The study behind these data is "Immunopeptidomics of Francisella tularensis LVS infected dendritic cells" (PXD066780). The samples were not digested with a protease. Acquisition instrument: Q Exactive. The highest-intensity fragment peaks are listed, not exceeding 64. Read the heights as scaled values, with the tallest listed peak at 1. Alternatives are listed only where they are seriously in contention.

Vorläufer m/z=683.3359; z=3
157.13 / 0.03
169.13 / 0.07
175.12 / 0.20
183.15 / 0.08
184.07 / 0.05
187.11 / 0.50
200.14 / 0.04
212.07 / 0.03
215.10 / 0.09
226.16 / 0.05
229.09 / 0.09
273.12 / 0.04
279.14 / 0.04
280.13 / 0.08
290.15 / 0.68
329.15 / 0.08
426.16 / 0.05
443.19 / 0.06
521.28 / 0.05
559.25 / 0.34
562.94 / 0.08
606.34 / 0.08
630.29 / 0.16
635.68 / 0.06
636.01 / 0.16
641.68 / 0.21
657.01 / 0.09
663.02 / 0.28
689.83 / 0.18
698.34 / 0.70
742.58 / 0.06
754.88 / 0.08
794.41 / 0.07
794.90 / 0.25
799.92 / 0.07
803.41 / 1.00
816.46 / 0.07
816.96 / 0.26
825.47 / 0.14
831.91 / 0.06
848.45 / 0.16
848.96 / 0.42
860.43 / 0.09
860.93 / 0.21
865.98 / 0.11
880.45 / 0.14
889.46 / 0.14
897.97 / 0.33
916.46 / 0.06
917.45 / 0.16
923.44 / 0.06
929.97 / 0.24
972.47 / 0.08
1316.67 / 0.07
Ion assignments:
| m/z | ion |
|---|---|
| 175.12 | y1 |
| 290.15 | y2 |
| 559.25 | y5 |
| 280.13 | y5^2 |
| 630.29 | y6 |
| 698.34 | y14^2 |
| 754.88 | y15^2 |
| 803.41 | y16^2 |
| 860.43 | y17^2 |
| 917.45 | y18^2 |
| 215.10 | b2 |
| 329.15 | b3 |
| 443.19 | b4 |
| 273.12 | y2-17 |
| 689.83 | y14-17^2 |
| 794.41 | y16-18^2 |
| 794.90 | y16-17^2 |
| 426.16 | b4-17 |
| 187.11 | a2 |
| 229.09 | internal NN |
Peptide: DVNNPLPNRGGNGLAPGDDR
Assignment confidence: 90%
Modifications: none
Formula: C83H134N30O31
Explained intensity: 54%
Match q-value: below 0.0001
Measured neutral mass: 2046.986 Da
Order not shown by the fragments: D1-V2, P7-L14, P16-D18